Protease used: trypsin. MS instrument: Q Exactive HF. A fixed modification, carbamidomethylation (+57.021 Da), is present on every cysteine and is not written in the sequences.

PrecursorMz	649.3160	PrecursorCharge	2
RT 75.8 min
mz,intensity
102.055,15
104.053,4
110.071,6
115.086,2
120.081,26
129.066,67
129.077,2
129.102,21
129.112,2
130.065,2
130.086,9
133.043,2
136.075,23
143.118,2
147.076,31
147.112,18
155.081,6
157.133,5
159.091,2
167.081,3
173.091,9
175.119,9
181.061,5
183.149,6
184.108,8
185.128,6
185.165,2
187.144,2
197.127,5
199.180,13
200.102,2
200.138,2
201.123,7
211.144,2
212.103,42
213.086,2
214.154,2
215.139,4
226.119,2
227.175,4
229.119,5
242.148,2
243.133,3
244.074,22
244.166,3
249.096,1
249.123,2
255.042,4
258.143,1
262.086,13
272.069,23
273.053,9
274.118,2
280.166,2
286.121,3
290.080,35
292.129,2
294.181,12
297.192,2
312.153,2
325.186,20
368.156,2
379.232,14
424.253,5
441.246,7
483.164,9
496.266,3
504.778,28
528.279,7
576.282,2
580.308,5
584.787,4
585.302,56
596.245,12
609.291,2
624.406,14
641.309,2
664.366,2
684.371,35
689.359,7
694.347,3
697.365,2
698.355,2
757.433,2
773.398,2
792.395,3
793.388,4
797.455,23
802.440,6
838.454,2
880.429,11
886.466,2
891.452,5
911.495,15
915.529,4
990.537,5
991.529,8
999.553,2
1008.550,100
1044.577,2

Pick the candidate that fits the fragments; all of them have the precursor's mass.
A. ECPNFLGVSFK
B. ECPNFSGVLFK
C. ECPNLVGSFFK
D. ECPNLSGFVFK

Candidate C. The number of matched b and y ions is 8 for A, 8 for B, 12 for C and 9 for D.

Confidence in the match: 99%
Explained peaks:
- 102.06: a1
- 120.08: imm F
- 129.10: y1-18
- 130.09: y1-17
- 133.04: imm C(cam)
- 147.11: y1
- 184.11: PN-28 internal
- 212.10: PN internal
- 262.09: a2
- 272.07: b2-18
- 274.12: GSF-18 internal
- 290.08: b2
- 292.13: GSF internal
- 294.18: y2
- 325.19: PNL internal
- 424.25: PNLV internal
- 441.25: y3
- 483.16: b4-18
- 496.27: y9-17^2+
- 504.78: y9^2+
- 528.28: y4
- 576.28: y10-17^2+
- 584.79: y10^2+
- 585.30: y5
- 596.25: b5-18
- 684.37: y6
- 797.46: y7
- 911.50: y8
- 990.54: y9-18
- 991.53: y9-17
- 1008.55: y9
Apparently also in the isolation window: THEVIPDVIDTVPPAIVK/3 at m/z 648.37, with b3 368.16, b5 580.31, y6 624.41, b8 891.45